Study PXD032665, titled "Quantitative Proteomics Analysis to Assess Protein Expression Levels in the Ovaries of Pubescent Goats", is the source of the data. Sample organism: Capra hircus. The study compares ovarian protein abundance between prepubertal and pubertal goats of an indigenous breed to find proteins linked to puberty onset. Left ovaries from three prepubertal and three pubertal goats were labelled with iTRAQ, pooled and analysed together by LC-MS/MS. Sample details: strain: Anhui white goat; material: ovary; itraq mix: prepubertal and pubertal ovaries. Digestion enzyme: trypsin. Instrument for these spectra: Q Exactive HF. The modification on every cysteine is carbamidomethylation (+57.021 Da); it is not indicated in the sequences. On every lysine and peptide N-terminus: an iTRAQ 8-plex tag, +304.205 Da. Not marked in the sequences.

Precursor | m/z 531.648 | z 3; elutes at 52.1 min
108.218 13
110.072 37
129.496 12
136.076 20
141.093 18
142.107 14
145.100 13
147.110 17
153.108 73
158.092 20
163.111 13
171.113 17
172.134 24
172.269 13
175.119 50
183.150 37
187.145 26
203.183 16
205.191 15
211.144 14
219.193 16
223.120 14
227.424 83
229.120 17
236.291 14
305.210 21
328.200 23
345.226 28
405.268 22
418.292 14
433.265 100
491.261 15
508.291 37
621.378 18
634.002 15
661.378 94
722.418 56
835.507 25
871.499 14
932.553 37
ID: QLDPLTIYGIR (confident)
Molecular formula: C66[13C]7H121N18[15N]O20
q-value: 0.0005
Source protein: Protein BANP (BANP, A0A8C2RN49)
Organism: Capra hircus
Order not shown by the fragments: L2-D3, G9-I10
Explained peaks:
136.076: imm(Y)
158.092: y1-NH3
171.113: internal-GI
175.119: y1
183.150: internal-PL-CO
211.144: internal-PL
229.120: internal-LD
328.200: y3-NH3
345.226: y3
433.265: b1
491.261: y4-NH3
508.291: y4
621.378: y5
661.378: b3
722.418: y6
835.507: y7
932.553: y8